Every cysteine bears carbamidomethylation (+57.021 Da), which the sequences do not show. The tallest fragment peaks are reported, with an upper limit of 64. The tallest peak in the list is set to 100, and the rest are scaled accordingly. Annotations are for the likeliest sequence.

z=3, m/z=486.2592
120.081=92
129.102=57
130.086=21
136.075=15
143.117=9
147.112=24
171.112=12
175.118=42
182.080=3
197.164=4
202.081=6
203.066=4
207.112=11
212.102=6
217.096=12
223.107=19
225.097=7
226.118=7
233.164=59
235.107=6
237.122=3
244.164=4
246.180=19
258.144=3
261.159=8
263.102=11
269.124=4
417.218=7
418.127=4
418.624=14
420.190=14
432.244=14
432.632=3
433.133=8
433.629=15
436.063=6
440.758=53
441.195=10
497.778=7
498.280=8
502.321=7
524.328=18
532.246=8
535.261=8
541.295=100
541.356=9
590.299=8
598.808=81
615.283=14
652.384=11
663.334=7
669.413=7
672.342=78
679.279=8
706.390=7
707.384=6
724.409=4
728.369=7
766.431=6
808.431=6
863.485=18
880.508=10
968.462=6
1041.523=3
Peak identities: y1 +R (175.118), y4 +PLR (541.356), y6 +GA (669.413), y8 +PN (880.508), y8++ (440.758), y9++ +N (497.778), y10++ +S (541.295), y11++ +D (598.808), y12++ +F (672.342), b2 +IF (261.159), y4-NH3 (524.328), y6-NH3 (652.384), y7-NH3 (766.431), y8-NH3 (863.485), y8-NH3++ (432.244), y11-NH3++ (590.299), y12-H2O++ (663.334), a2 (233.164), int SN (202.081), int DS (203.066), int NP (212.102), int GAP (226.118), int FD-CO (235.107), int FD (263.102), int PNG (269.124), Imm-F (120.081), y9++ 13C (498.280)
First choice: IFDSNPNGAPLRR (firm, 99%)
Elemental formula: C63H101N21O19; Calculated monoisotopic mass: 1455.7583 Da; Intensity explained: 64%; Bond coverage: 8 of 12; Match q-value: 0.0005; Protein: Vacuolar segregation protein 7 (VAC7, P53950); Residues: 675-687; Species: Saccharomyces cerevisiae; Observed mass: 1455.756 Da; Order not fixed by the main ion series: P6-N7, G8-A9, P10-R12

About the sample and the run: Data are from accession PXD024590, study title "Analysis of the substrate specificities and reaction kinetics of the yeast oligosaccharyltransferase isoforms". The sample analysed here came from Saccharomyces cerevisiae. Sample conditions: strain: BY4742 derivative; material: purified oligosaccharyltransferase complex; genotype: OST3 complex only (ost6 deletion, OST3 overexpression, OST4-1D4 tag); extract: tryptic peptides, EndoH deglycosylated. Digestion: trypsin. Acquired on Q Exactive with HCD.